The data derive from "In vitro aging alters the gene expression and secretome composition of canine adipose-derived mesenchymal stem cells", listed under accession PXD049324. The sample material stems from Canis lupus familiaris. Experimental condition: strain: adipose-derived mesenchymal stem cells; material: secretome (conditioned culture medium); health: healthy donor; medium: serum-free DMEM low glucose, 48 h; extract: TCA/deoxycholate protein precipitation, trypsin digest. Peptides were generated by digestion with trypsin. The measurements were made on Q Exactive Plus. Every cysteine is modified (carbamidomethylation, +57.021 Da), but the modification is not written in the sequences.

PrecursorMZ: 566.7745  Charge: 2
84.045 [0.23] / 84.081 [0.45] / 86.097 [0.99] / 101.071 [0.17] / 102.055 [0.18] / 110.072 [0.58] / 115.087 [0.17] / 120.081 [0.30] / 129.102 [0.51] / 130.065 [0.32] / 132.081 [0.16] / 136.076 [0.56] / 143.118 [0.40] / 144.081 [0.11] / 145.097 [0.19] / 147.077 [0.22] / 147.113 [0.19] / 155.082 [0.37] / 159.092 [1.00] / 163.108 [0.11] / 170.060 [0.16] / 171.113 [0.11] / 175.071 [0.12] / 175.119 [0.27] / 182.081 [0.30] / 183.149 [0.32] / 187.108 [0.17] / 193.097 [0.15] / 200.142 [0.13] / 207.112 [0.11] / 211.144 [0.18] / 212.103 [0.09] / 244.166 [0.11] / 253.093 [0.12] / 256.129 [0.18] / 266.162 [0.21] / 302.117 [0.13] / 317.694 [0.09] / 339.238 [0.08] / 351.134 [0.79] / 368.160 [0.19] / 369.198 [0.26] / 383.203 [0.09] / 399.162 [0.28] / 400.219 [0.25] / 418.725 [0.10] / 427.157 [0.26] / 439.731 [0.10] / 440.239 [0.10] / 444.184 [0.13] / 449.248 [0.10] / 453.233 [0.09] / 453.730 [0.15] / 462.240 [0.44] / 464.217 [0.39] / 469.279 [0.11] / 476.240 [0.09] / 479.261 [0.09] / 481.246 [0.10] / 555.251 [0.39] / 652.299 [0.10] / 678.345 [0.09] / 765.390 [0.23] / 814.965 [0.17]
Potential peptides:
1. SSDHKPIWY (98%)
Error: -0.4 ppm
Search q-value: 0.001
Protein match: Collagen type V alpha 2 chain (COL5A2, A0A8C0N620)
Specificity: one end was not made by the enzyme
Residues the ladder does not order: D3-H4
Ion assignments:
159.09 immonium W
86.10 immonium L/I
110.07 immonium H
136.08 immonium Y
84.08 immonium K-NH3
555.25 b5
182.08 y1
399.16 a4
427.16 b4
765.39 b7
147.08 a2
368.16 y2
175.07 b2
481.25 y3
652.30 b6
476.24 b8^2
383.20 b7^2
339.24 int. KPI